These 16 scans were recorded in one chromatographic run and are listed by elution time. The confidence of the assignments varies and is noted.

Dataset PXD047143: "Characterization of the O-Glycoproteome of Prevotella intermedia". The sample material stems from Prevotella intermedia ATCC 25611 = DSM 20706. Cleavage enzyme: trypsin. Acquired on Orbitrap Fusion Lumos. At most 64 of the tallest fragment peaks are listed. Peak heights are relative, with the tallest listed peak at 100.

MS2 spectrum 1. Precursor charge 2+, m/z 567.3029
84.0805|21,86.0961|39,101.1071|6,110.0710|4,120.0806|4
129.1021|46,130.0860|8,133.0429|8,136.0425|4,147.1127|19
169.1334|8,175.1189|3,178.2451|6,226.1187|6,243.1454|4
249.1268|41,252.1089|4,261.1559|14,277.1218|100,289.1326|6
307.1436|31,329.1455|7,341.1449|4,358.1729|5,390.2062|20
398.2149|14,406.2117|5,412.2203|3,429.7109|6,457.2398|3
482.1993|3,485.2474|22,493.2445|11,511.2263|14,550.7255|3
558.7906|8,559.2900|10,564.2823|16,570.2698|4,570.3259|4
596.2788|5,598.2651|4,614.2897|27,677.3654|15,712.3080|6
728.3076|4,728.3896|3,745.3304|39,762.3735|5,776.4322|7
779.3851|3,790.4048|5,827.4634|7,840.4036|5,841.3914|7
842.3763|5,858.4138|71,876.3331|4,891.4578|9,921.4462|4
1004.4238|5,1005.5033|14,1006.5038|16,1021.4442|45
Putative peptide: KNDVIASVC[Carbamidomethyl]K, probability 99%
Mods: carbamidomethylation on C9
Monoisotopic mass: 1132.5910 Da
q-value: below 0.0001
Interpreted peaks: {"129.1021": "y1-H2O", "86.0961": "immonium L/I", "307.1436": "y2", "485.2474": "b9-H2O++", "84.0805": "immonium K-NH3", "147.1127": "y1", "564.2823": "y5", "1006.5038": "y9 isotope", "677.3654": "y6", "1005.5033": "y9", "493.2445": "y4", "559.2900": "precursor-NH3++ isotope", "891.4578": "y8", "133.0429": "immonium C(cam)", "558.7906": "precursor-NH3++", "130.0860": "y1-NH3", "776.4322": "y7", "329.1455": "internal NDV", "827.4634": "b8", "101.1071": "a1", "226.1187": "b2-NH3", "289.1326": "y2-H2O", "358.1729": "b3", "406.2117": "y3", "243.1454": "b2", "341.1449": "b3-NH3", "570.3259": "b5", "457.2398": "b4", "728.3896": "b7"}

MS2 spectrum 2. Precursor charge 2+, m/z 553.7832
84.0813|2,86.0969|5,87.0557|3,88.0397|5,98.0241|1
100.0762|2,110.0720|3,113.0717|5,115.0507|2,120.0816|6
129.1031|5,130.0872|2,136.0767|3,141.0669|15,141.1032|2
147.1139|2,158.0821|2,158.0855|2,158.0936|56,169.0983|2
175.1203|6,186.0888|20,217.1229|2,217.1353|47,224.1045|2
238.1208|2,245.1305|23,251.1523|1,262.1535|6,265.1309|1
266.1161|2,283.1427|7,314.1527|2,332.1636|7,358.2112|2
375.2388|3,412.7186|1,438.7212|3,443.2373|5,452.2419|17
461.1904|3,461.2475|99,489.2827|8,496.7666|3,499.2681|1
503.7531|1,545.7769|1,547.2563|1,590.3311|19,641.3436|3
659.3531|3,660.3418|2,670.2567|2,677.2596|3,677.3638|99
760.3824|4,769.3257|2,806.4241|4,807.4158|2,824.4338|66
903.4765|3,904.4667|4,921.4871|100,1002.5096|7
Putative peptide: NAPFSTNISR, probability 99%
Mods: none
Monoisotopic mass: 1105.5516 Da
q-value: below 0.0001
Interpreted peaks: {"921.4871": "y8", "461.2475": "y8++", "677.3638": "y6", "824.4338": "y7", "158.0936": "a2", "217.1353": "internal PF-CO", "245.1305": "internal PF", "186.0888": "b2", "590.3311": "y5", "452.2419": "y8-H2O++", "489.2827": "y4", "332.1636": "internal PFS", "283.1427": "b3", "262.1535": "y2", "175.1203": "y1", "120.0816": "immonium F", "86.0969": "immonium L/I", "806.4241": "y7-H2O", "904.4667": "y8-NH3", "375.2388": "y3", "87.0557": "a1", "659.3531": "y6-H2O", "903.4765": "y8-H2O", "496.7666": "y9++", "660.3418": "y6-NH3", "169.0983": "internal AP", "314.1527": "internal PFS-H2O", "266.1161": "b3-NH3", "141.1032": "internal AP-CO", "358.2112": "y3-NH3", "265.1309": "b3-H2O", "547.2563": "internal PFSTN", "412.7186": "y7++"}

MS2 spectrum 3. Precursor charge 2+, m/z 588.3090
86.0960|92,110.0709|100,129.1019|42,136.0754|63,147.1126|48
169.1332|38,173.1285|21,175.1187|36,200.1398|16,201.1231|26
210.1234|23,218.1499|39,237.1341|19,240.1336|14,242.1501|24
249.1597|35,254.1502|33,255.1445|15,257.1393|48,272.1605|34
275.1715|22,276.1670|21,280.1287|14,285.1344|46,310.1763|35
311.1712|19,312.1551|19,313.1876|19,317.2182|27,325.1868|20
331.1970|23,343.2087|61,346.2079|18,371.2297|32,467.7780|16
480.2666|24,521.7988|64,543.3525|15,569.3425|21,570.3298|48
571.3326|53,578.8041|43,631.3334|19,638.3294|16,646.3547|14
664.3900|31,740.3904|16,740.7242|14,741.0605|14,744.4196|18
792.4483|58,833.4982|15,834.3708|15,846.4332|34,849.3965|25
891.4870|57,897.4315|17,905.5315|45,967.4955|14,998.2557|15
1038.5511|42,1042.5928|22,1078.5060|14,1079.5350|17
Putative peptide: HFFLAHTFR, probability 99%
Mods: none
Monoisotopic mass: 1174.6036 Da
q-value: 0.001
Interpreted peaks: {"110.0709": "immonium H", "86.0960": "immonium L/I", "891.4870": "y7", "257.1393": "a2", "285.1344": "b2", "1038.5511": "y8", "175.1187": "y1", "631.3334": "y5", "744.4196": "y6"}

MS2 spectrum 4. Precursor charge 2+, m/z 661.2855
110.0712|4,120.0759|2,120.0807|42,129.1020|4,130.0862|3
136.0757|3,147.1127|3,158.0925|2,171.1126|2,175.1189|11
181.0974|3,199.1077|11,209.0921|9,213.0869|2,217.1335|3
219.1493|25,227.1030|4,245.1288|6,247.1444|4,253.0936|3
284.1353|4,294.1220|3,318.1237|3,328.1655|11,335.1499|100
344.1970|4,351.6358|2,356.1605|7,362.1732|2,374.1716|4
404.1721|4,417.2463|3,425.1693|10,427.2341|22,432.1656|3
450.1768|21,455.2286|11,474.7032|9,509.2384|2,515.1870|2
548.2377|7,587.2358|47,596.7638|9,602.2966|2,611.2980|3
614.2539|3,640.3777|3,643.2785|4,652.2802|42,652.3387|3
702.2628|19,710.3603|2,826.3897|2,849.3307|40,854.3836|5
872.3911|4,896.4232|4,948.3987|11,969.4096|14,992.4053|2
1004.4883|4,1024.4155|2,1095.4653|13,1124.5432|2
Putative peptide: EPFVFDHDC[Carbamidomethyl]R, probability 99%
Mods: carbamidomethylation on C9
Monoisotopic mass: 1320.5557 Da
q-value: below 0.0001
Interpreted peaks: {"335.1499": "y2", "587.2358": "y4", "652.2802": "precursor-H2O++", "120.0807": "immonium F", "849.3307": "y6", "219.1493": "internal FV-CO", "450.1768": "y3", "702.2628": "y5", "969.4096": "b8-H2O", "1095.4653": "y8", "948.3987": "y7", "455.2286": "b4-H2O", "199.1077": "a2", "175.1189": "y1", "425.1693": "y6++", "209.0921": "b2-H2O", "474.7032": "y7++", "596.7638": "y9++", "356.1605": "b3-H2O", "548.2377": "y8++", "245.1288": "internal PF", "854.3836": "b7-H2O", "247.1444": "internal FV", "110.0712": "immonium H", "374.1716": "b3", "872.3911": "b7", "344.1970": "internal PFV", "227.1030": "b2", "318.1237": "y2-NH3", "432.1656": "y3-H2O", "217.1335": "internal PF-CO", "253.0936": "internal DH", "351.6358": "y5++", "515.1870": "internal FDHD", "158.0925": "y1-NH3", "509.2384": "internal FVFD", "602.2966": "b5-H2O", "362.1732": "internal VFD"}

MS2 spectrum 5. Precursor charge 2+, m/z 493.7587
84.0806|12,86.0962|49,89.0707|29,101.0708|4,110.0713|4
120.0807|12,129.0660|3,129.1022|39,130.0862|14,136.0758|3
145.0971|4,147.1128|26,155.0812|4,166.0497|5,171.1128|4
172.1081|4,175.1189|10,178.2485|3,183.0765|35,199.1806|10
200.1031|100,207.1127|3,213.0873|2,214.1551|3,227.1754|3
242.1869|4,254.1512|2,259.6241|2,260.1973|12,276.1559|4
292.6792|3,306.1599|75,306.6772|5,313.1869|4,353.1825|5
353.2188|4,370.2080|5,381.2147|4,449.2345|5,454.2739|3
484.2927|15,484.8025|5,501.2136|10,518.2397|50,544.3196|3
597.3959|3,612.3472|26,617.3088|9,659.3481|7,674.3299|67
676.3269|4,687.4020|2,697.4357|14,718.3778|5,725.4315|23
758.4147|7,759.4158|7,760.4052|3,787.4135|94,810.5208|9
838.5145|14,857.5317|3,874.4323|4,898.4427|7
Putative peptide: AQLGVPDMR, probability 99%
Mods: none
Monoisotopic mass: 985.5015 Da
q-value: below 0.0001
Interpreted peaks: {"200.1031": "b2", "787.4135": "y7", "306.1599": "y2", "674.3299": "y6", "518.2397": "y4", "86.0962": "immonium L/I", "183.0765": "b2-NH3", "175.1189": "y1", "501.2136": "y4-NH3", "617.3088": "y5", "898.4427": "y8-NH3", "353.1825": "b4-NH3", "449.2345": "y8-H2O++", "370.2080": "b4", "313.1869": "b3", "172.1081": "a2", "171.1128": "internal LG", "101.0708": "immonium Q", "254.1512": "internal GVP", "259.6241": "y4++", "213.0873": "internal PD"}

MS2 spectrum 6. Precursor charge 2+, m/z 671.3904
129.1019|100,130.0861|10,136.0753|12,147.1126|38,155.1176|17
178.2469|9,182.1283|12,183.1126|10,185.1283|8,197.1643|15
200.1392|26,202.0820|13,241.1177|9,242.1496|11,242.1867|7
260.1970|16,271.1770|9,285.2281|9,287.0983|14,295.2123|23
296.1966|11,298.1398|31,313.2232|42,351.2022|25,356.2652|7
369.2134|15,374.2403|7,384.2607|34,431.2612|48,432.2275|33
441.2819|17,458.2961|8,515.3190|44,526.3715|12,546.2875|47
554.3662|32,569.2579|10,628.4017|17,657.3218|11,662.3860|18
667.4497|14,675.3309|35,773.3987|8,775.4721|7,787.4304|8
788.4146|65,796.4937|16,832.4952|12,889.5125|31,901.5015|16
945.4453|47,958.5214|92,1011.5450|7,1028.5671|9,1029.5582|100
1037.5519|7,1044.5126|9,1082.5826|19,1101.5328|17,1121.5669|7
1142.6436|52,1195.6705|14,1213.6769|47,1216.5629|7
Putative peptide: ALKAAIDDLLNGK, probability 90%
Mods: none
Monoisotopic mass: 1340.7664 Da
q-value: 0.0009
Interpreted peaks: {"129.1019": "y1-H2O", "1029.5582": "y10", "958.5214": "y9", "431.2612": "y4", "313.2232": "b3", "147.1126": "y1", "384.2607": "b4", "295.2123": "b3-H2O", "662.3860": "precursor-H2O++", "1195.6705": "b12", "296.1966": "b3-NH3", "130.0861": "y1-NH3", "271.1770": "internal KAA", "285.2281": "a3", "185.1283": "b2", "1011.5450": "y10-H2O", "356.2652": "a4"}

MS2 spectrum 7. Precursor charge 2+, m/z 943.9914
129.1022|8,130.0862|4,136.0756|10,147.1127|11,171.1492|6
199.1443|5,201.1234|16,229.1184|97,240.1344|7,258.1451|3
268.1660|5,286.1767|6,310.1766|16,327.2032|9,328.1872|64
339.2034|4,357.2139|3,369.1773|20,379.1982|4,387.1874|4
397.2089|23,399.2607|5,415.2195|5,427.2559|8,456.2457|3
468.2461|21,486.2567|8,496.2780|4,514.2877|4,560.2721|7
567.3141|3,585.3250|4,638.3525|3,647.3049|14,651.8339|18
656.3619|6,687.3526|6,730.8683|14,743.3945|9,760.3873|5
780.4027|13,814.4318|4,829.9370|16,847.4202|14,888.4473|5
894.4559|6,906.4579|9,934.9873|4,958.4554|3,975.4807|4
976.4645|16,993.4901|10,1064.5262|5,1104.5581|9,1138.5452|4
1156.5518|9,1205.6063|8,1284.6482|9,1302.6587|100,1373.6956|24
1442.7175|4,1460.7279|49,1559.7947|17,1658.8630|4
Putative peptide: VEVVSAPTKESLSYSYK, probability 99%
Mods: none
Monoisotopic mass: 1885.9673 Da
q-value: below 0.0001
Interpreted peaks: {"1302.6587": "y11", "229.1184": "b2", "328.1872": "b3", "1460.7279": "y13", "1373.6956": "y12", "397.2089": "y3", "651.8339": "y11++", "1559.7947": "y14", "201.1234": "a2", "829.9370": "y15++", "976.4645": "y8", "310.1766": "y2", "647.3049": "y5", "847.4202": "y7", "730.8683": "y13++", "780.4027": "y14++", "147.1127": "y1", "136.0756": "immonium Y", "327.2032": "internal PTK", "1284.6482": "y11-H2O", "1104.5581": "y9", "129.1022": "y1-H2O", "427.2559": "b4", "1205.6063": "y10", "560.2721": "y4", "240.1344": "internal KE-H2O", "171.1492": "internal VV-CO", "687.3526": "y12++", "656.3619": "internal PTKESL", "894.4559": "y16++", "286.1767": "internal VVS", "199.1443": "internal VV", "760.3873": "y6", "415.2195": "internal EVVS", "399.2607": "a4", "268.1660": "internal VVS-H2O", "514.2877": "b5", "1658.8630": "y15", "496.2780": "b5-H2O", "1442.7175": "y13-H2O", "585.3250": "b6", "130.0862": "y1-NH3", "934.9873": "precursor-H2O++", "379.1982": "y3-H2O", "357.2139": "internal VVSA", "958.4554": "y8-H2O", "456.2457": "internal PTKE", "258.1451": "internal KE", "567.3141": "b6-H2O"}

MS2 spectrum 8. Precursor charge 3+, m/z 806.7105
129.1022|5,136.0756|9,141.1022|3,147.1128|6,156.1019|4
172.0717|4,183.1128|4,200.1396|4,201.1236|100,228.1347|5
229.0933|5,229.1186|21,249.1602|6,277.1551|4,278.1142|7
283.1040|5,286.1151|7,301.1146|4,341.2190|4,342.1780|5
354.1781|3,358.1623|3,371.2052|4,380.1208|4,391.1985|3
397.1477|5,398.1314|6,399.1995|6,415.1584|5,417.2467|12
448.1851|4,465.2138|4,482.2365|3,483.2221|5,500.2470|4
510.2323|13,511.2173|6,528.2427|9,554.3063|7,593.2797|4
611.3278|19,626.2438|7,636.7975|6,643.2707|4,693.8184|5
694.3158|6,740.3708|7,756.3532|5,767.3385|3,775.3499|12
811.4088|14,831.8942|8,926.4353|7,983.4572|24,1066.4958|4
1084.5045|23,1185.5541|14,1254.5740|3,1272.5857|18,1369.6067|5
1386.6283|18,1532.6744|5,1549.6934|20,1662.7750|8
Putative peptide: DIEGNNIIYNSTTGDAEGHGNVK, probability 99%
Mods: none
Monoisotopic mass: 2417.1095 Da
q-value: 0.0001
Interpreted peaks: {"201.1236": "a2", "983.4572": "y10", "1084.5045": "y11", "229.1186": "b2", "1549.6934": "y15", "611.3278": "y6", "1272.5857": "y13", "1386.6283": "y14", "811.4088": "y8", "1185.5541": "y12", "775.3499": "y15++", "417.2467": "y4", "136.0756": "immonium Y", "831.8942": "y16++", "1662.7750": "y16", "740.3708": "y7", "286.1151": "internal GNN", "626.2438": "b6-NH3", "278.1142": "internal YN", "554.3063": "y5", "926.4353": "y9", "511.2173": "b5-H2O", "147.1128": "y1", "249.1602": "internal IY-CO", "636.7975": "y13++", "399.1995": "internal GNNI", "694.3158": "y14++ isotope", "483.2221": "y10-H2O++", "1369.6067": "y14-NH3", "415.1584": "internal EGNN", "756.3532": "b7", "129.1022": "y1-H2O", "693.8184": "y14++", "228.1347": "internal NI", "1532.6744": "y15-NH3", "229.0933": "internal NN", "342.1780": "internal NNI", "283.1040": "internal EGN-H2O", "172.0717": "internal GN", "643.2707": "b6", "301.1146": "internal EGN", "200.1396": "internal NI-CO", "341.2190": "internal NII", "277.1551": "internal IY", "593.2797": "y12++", "1066.4958": "y11-H2O", "358.1623": "b3", "1254.5740": "y13-H2O", "391.1985": "internal IYN"}

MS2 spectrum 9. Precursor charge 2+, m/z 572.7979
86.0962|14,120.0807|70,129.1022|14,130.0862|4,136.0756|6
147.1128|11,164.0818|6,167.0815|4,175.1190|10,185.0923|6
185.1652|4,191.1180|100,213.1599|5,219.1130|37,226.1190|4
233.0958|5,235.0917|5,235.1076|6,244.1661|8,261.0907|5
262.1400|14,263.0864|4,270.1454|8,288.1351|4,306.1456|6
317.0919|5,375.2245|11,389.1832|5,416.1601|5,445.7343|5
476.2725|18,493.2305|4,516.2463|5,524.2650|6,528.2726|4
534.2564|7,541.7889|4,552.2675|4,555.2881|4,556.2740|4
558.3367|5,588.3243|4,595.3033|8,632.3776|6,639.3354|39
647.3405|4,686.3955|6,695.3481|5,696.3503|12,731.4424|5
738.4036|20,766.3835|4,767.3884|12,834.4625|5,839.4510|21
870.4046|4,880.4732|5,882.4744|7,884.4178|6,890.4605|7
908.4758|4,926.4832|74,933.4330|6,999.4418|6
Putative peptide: AFSTVYTIDK, probability 99%
Mods: none
Monoisotopic mass: 1143.5812 Da
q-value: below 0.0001
Interpreted peaks: {"191.1180": "a2", "926.4832": "y8", "120.0807": "immonium F", "639.3354": "y5", "219.1130": "b2", "839.4510": "y7", "738.4036": "y6", "476.2725": "y4", "262.1400": "y2", "86.0962": "immonium L/I", "129.1022": "y1-H2O", "147.1128": "y1", "375.2245": "y3", "306.1456": "b3", "136.0756": "immonium Y", "235.1076": "internal FS", "389.1832": "b4-H2O", "528.2726": "y9-H2O++", "130.0862": "y1-NH3", "908.4758": "y8-H2O", "493.2305": "internal YTID", "288.1351": "b3-H2O"}

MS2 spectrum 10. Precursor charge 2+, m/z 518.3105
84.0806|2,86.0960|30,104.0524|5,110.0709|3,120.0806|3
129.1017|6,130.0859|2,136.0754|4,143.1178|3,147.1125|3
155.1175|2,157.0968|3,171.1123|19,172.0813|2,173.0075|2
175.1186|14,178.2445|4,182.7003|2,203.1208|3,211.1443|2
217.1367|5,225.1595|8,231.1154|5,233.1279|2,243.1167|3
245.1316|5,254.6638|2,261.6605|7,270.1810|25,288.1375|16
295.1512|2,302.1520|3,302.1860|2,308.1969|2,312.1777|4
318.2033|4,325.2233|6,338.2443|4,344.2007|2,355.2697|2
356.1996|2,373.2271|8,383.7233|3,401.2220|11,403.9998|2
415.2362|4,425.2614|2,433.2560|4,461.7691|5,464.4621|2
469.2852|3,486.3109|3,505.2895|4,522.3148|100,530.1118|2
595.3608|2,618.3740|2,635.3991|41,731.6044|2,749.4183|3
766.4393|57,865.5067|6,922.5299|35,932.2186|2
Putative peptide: IGVMLPLHR, probability 99%
Mods: none
Monoisotopic mass: 1034.6059 Da
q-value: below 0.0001
Interpreted peaks: {"522.3148": "y4", "766.4393": "y6", "635.3991": "y5", "922.5299": "y8", "86.0960": "immonium L/I", "270.1810": "b3", "171.1123": "b2", "288.1375": "internal GVM", "175.1186": "y1", "401.2220": "b4", "373.2271": "a4", "261.6605": "y4++", "865.5067": "y7", "129.1017": "internal GV-CO", "231.1154": "internal VM", "461.7691": "y8++", "245.1316": "internal ML", "104.0524": "immonium M", "217.1367": "internal ML-CO", "433.2560": "y7++", "505.2895": "y4-NH3", "318.2033": "y5++", "312.1777": "y2", "157.0968": "internal GV", "110.0709": "immonium H", "749.4183": "y6-NH3", "143.1178": "a2", "203.1208": "internal VM-CO", "383.7233": "y6++", "344.2007": "internal VML", "295.1512": "y2-NH3", "425.2614": "y3", "618.3740": "y5-NH3", "211.1443": "internal LP"}

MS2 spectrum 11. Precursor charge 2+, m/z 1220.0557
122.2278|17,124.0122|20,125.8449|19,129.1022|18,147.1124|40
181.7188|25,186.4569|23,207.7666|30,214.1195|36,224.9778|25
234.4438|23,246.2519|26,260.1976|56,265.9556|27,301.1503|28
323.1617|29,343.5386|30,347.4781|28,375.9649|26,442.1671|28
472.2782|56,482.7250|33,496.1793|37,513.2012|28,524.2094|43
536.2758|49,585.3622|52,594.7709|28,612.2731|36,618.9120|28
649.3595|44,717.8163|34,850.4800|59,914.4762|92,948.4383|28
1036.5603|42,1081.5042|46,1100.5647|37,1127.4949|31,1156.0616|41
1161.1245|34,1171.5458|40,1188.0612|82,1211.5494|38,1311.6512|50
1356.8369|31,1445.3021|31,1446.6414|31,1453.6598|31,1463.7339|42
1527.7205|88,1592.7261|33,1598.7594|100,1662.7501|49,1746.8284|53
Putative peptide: VNSGGGSAFASEQM[Oxidation]WHQIM[Oxidation]ELK, probability 90%
Mods: oxidation on M14 and oxidation on M19
Monoisotopic mass: 2438.0995 Da
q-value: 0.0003
Interpreted peaks: {"1598.7594": "y13-CH4SO", "914.4762": "y7", "1527.7205": "y12-CH4SO", "1188.0612": "precursor-CH4SO++", "850.4800": "y7-CH4SO", "260.1976": "y2", "472.2782": "y4-CH4SO", "585.3622": "y5-CH4SO", "1311.6512": "y10-CH4SO", "1662.7501": "y13", "536.2758": "y4", "649.3595": "y5", "1036.5603": "y8-CH4SO", "147.1124": "y1", "1211.5494": "precursor-NH3++", "1100.5647": "y8", "214.1195": "b2", "612.2731": "b8-H2O", "301.1503": "b3", "129.1022": "y1-H2O"}

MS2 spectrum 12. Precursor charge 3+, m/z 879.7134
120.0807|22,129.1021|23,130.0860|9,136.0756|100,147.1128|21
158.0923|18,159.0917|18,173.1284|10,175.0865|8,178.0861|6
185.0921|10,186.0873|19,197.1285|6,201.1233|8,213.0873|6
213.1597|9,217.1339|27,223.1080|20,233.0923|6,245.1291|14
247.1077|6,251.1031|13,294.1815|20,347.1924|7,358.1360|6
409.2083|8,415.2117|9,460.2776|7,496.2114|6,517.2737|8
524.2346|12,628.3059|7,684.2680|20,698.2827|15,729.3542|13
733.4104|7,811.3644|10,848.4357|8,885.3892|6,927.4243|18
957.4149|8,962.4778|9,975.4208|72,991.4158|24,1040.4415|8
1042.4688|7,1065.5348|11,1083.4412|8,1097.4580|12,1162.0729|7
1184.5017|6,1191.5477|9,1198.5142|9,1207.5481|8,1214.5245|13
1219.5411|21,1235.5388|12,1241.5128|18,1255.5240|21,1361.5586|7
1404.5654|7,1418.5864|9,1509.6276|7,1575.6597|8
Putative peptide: NAGDWQNVIMFM[Oxidation]GDDGNNNLHMK, probability 85% / something else, probability 15%
Mods: oxidation on M12
Monoisotopic mass: 2636.1206 Da
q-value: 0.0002
Interpreted peaks: {"129.1021": "y1-H2O", "120.0807": "immonium F", "147.1128": "y1", "186.0873": "b2", "158.0923": "a2", "159.0917": "immonium W", "1214.5245": "y11", "130.0860": "y1-NH3", "415.2117": "y3", "1575.6597": "y14-CH4SO", "1361.5586": "y12", "1042.4688": "y9", "885.3892": "b8", "358.1360": "b4"}
Further peaks fit a co-eluting peptide: IDRNETM[Oxidation]DPFYGTGNDIC[Carbamidomethyl]DDFK (3+, m/z 880.37): y2 294.1815, y3 409.2083, y4 524.2346, b5 628.3059, y5 684.2680, b6 729.3542, b8 991.4158, y9 1083.4412, b10 1235.5388, y11 1241.5128, y12 1404.5654

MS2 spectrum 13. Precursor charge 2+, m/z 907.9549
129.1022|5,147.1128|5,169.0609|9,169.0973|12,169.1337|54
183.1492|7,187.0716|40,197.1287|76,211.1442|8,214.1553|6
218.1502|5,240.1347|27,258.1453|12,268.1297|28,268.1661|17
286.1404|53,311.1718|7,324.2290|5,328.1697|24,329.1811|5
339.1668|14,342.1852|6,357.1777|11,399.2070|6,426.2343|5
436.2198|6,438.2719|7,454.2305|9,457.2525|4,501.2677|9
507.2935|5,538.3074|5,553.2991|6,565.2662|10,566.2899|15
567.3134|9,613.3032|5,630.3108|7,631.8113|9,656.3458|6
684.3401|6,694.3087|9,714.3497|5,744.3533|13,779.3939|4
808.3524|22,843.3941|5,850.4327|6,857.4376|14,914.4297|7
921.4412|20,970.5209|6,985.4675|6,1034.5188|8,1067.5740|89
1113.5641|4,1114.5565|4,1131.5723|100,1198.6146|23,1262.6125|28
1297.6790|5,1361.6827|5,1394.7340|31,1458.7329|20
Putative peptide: EGVAPVMPLLNEM[Oxidation]EAAK, probability 99%
Mods: oxidation on M13
Monoisotopic mass: 1813.8954 Da
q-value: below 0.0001
Interpreted peaks: {"1131.5723": "y10", "1067.5740": "y10-CH4SO", "197.1287": "internal PV", "169.1337": "internal PV-CO", "286.1404": "b3", "187.0716": "b2", "1394.7340": "y13-CH4SO", "268.1297": "b3-H2O", "1262.6125": "y11", "328.1697": "internal PVM", "1198.6146": "y11-CH4SO", "808.3524": "y7", "1458.7329": "y13", "921.4412": "y8", "268.1661": "internal VAP", "566.2899": "y10++", "857.4376": "y8-CH4SO", "339.1668": "b4-H2O", "744.3533": "y7-CH4SO", "169.0973": "internal AP", "258.1453": "a3", "357.1777": "b4", "565.2662": "y5", "169.0609": "b2-H2O", "454.2305": "b5", "694.3087": "y6", "501.2677": "y5-CH4SO", "631.8113": "y11++", "567.3134": "internal PLLNE", "211.1442": "internal PL", "1034.5188": "y9", "438.2719": "internal PLLN", "630.3108": "y6-CH4SO", "183.1492": "internal PL-CO", "342.1852": "internal MPL", "553.2991": "b6", "970.5209": "y9-CH4SO", "684.3401": "b7", "399.2070": "internal APVM", "436.2198": "b5-H2O", "656.3458": "a7", "329.1811": "a4", "147.1128": "y1", "129.1022": "y1-H2O", "324.2290": "internal PLL", "1361.6827": "y12", "426.2343": "a5", "218.1502": "y2", "538.3074": "internal PVMPL", "1297.6790": "y12-CH4SO", "714.3497": "internal PLLNEM[Oxidation]", "1114.5565": "y10-NH3", "1113.5641": "y10-H2O"}

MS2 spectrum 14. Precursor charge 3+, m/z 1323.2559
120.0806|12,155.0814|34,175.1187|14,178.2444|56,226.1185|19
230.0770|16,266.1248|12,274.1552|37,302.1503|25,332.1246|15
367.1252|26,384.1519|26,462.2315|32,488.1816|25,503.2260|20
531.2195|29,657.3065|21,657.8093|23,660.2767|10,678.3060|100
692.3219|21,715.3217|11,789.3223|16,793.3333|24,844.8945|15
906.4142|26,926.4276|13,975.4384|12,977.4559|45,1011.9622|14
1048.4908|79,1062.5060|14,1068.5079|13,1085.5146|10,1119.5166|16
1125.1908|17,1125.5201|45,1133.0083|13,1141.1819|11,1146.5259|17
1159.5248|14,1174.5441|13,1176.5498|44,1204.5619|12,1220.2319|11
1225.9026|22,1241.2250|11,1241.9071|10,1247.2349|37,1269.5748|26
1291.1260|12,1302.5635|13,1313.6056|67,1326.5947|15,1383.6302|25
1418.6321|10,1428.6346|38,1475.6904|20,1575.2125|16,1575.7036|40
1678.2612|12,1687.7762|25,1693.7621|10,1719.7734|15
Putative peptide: NDPGFPQM[Oxidation]EGKLDEEELGNYLFDHQAALDSEGTER, probability 98%
Mods: oxidation on M8
Monoisotopic mass: 3966.7490 Da
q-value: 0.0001
Interpreted peaks: {"678.3060": "y6", "1048.4908": "y10", "1313.6056": "y12", "977.4559": "y9", "1176.5498": "y11", "1575.7036": "y14", "1428.6346": "y13", "155.0814": "internal PG", "462.2315": "y4", "531.2195": "b5", "906.4142": "y8", "367.1252": "b4-NH3", "384.1519": "b4", "302.1503": "internal PGF", "793.3333": "y7", "657.8093": "y12++ isotope", "657.3065": "y12++", "503.2260": "a5", "226.1185": "internal PQ", "230.0770": "b2", "844.8945": "y15++", "1011.9622": "y18++", "1159.5248": "y11-NH3", "175.1187": "y1", "926.4276": "y16++", "1068.5079": "y19++", "120.0806": "immonium F", "266.1248": "internal HQ"}

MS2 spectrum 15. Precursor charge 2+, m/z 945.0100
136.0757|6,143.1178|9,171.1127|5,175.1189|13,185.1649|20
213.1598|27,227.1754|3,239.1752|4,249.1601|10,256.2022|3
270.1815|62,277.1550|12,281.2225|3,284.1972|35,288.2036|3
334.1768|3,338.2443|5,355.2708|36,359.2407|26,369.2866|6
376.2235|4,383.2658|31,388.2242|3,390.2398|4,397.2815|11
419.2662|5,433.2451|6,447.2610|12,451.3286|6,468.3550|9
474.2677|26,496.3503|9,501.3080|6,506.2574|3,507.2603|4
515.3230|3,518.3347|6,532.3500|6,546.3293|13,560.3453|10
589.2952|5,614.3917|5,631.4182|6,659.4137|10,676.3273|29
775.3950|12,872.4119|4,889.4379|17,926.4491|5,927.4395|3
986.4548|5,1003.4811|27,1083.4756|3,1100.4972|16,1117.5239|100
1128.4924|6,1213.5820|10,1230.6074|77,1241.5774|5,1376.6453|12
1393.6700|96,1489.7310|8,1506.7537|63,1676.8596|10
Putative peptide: VLGILYINNNVSDDAIR, probability 99%
Mods: none
Monoisotopic mass: 1888.0054 Da
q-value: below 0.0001
Interpreted peaks: {"1117.5239": "y10", "1393.6700": "y12", "1230.6074": "y11", "1506.7537": "y13", "270.1815": "b3", "355.2708": "a4", "284.1972": "internal LGI", "383.2658": "b4", "676.3273": "y6", "1003.4811": "y9", "213.1598": "b2", "474.2677": "y4", "359.2407": "y3", "185.1649": "a2", "889.4379": "y8", "1100.4972": "y10-NH3", "175.1189": "y1", "447.2610": "internal GILY", "1376.6453": "y12-NH3", "277.1550": "internal LY", "775.3950": "y7", "397.2815": "internal LGIL", "249.1601": "internal LY-CO", "1676.8596": "y15", "1213.5820": "y11-NH3", "659.4137": "b6", "468.3550": "a5", "496.3503": "b5", "143.1178": "internal LG-CO", "1489.7310": "y13-NH3", "631.4182": "a6", "136.0757": "immonium Y", "986.4548": "y9-NH3", "589.2952": "y5", "171.1127": "internal LG", "872.4119": "y8-NH3", "390.2398": "internal ILY", "227.1754": "internal IL", "288.2036": "y2"}

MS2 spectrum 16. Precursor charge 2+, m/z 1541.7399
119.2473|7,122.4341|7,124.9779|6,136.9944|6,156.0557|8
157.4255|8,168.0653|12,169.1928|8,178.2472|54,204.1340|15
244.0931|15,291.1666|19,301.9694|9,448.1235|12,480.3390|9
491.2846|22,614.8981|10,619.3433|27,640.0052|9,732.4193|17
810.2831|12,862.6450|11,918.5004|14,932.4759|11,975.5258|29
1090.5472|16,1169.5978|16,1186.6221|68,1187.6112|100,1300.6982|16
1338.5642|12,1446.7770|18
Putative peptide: AMGM[Oxidation]TNLSVNGTDNLTFLPNGWLQSLSGK, probability 50% / AM[Oxidation]GMTNLSVNGTDNLTFLPNGWLQSLSGK, probability 35%
Interpreted peaks (top candidate): {"1186.6221": "y11", "975.5258": "y9", "619.3433": "y6", "491.2846": "y5", "291.1666": "y3", "1446.7770": "y13", "732.4193": "y7", "1169.5978": "y11-NH3", "204.1340": "y2", "918.5004": "y8"}